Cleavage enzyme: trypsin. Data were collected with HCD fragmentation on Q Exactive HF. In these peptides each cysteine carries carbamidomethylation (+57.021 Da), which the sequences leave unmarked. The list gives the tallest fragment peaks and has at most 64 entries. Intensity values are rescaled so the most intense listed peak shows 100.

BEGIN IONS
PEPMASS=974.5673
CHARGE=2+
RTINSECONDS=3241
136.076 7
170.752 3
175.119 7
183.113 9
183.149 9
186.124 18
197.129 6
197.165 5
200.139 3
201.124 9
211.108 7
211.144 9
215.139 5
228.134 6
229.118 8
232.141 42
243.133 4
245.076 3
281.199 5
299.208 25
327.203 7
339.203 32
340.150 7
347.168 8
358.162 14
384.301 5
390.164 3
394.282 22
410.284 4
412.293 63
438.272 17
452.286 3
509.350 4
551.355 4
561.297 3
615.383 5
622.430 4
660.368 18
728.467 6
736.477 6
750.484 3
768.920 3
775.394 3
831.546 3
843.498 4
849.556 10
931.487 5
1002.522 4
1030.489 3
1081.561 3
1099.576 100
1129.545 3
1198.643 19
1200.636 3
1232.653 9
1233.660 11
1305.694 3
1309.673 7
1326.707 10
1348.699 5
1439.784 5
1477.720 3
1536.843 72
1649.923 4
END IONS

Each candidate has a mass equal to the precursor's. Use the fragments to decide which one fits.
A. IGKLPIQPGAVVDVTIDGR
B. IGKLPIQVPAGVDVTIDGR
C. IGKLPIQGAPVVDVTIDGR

Answer B: IGKLPIQVPAGVDVTIDGR. Per candidate, the matched b and y ions number 17 for A, 21 for B and 17 for C.

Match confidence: 99%
Explained peaks: 175.119 is y1, 183.113 is internal VT-H2O, 183.149 is internal LP-CO, 186.124 is internal GK, 197.129 is internal VP, 200.139 is internal QV-CO, 201.124 is internal VT, 211.144 is internal LP, 215.139 is internal TI, 228.134 is internal QV, 229.118 is internal ID, 232.141 is y2, 281.199 is b3-H2O, 299.208 is b3, 339.203 is internal PIQ, 347.168 is y3, 384.301 is a4, 394.282 is b4-H2O, 412.293 is b4, 438.272 is internal PIQV, 452.286 is internal LPIQ, 509.350 is b5, 561.297 is y5, 622.430 is b6, 660.368 is y6, 750.484 is b7, 768.920 is y15++, 775.394 is y7, 831.546 is b8-H2O, 849.556 is b8, 931.487 is y9, 1002.522 is y10, 1081.561 is y11-H2O, 1099.576 is y11, 1198.643 is y12, 1309.673 is y13-NH3, 1326.707 is y13, 1439.784 is y14, 1536.843 is y15, 1649.923 is y16